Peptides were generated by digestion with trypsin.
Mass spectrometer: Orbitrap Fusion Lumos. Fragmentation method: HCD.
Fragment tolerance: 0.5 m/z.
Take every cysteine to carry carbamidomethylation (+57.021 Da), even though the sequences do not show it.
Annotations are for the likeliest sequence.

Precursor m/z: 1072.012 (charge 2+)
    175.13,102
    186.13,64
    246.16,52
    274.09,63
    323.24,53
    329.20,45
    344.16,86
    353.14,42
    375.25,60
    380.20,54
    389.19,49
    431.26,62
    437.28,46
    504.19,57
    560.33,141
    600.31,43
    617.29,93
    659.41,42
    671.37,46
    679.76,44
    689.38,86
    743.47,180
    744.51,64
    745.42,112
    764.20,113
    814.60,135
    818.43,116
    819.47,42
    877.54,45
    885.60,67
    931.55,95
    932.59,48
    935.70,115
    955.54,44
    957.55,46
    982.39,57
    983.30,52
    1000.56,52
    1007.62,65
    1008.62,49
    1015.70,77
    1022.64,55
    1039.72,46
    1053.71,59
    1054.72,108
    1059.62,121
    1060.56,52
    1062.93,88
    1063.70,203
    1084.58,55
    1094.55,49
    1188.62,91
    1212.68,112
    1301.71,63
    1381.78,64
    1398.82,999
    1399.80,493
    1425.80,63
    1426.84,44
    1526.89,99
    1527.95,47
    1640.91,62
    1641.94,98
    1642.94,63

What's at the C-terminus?
It is arginine (R).

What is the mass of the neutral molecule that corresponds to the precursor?
First m/z − 1.00728, then × 2: 2142.009 Da.

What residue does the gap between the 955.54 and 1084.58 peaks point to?
The distance between the peaks is 129.04, which fits the residue mass of glutamate (E), 129.04.

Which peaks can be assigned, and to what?
- y1, 175.13
- a2, 246.16
- b2, 274.09
- y3, 431.26
- y4, 560.33
- b6-NH3, 600.31
- b6, 617.29
- y5-H2O, 671.37
- y5, 689.38
- b7, 745.42
- y12++, 764.20
- a8, 814.60
- y6, 818.43
- y6 isotope, 819.47
- y7, 931.55
- y7 isotope, 932.59
- y16++, 935.70
- b9, 955.54
- y17++, 1015.70
- y8, 1059.62
- y8 isotope, 1060.56
- parent-H2O++, 1062.93
- b10, 1084.58
- y9, 1188.62
- b11, 1212.68
- y10, 1301.71
- y11-NH3, 1381.78
- y11, 1398.82
- y11 isotope, 1399.80
- y12, 1526.89
- y12 isotope, 1527.95
- y13, 1641.94
- y13 isotope, 1642.94

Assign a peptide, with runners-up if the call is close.
LCGGNDKPLEQIEEEQQR - 99%

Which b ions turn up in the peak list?
b2, b6, b7, b9, b10 and b11.

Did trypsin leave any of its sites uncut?
It has none.

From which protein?
Cilia- and flagella-associated protein 45 (Tb08.4A8.180, Q57UZ3), residues 90 to 107.